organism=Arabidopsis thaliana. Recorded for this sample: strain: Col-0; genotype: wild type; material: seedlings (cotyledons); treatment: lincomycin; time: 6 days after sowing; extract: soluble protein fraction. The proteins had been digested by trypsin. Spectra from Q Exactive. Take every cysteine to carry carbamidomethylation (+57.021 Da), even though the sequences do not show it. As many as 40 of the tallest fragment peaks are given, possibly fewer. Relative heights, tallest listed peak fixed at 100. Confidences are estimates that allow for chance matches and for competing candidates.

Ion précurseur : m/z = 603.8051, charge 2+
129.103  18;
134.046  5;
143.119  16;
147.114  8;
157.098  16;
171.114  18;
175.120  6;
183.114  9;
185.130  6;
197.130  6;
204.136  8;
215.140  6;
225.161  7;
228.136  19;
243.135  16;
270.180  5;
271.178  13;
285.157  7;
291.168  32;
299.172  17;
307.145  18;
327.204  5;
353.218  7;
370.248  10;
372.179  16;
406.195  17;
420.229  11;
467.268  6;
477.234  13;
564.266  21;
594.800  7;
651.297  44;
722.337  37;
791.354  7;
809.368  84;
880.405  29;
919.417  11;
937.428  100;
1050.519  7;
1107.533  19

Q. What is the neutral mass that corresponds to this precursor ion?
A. Subtract 1.00728 from the m/z and multiply the result by 2: 1205.596 Da.

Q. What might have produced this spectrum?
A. VGLGASASSADSGK
Posterior probability: 99%
Other possibilities: nothing close

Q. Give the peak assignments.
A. 129.103 a(2) | 143.119 int GL-CO | 147.114 y(1) | 157.098 b(2) | 171.114 int GL | 204.136 y(2) | 228.136 int GLG | 270.180 b(3) | 291.168 y(3) | 299.172 int GLGA | 327.204 b(4) | 406.195 y(4) | 467.268 b(6)-H2O | 477.234 y(5) | 564.266 y(6) | 594.800 p-H2O^2 | 651.297 y(7) | 722.337 y(8) | 791.354 y(9)-H2O | 809.368 y(9) | 880.405 y(10) | 919.417 y(11)-H2O | 937.428 y(11) | 1050.519 y(12) | 1107.533 y(13)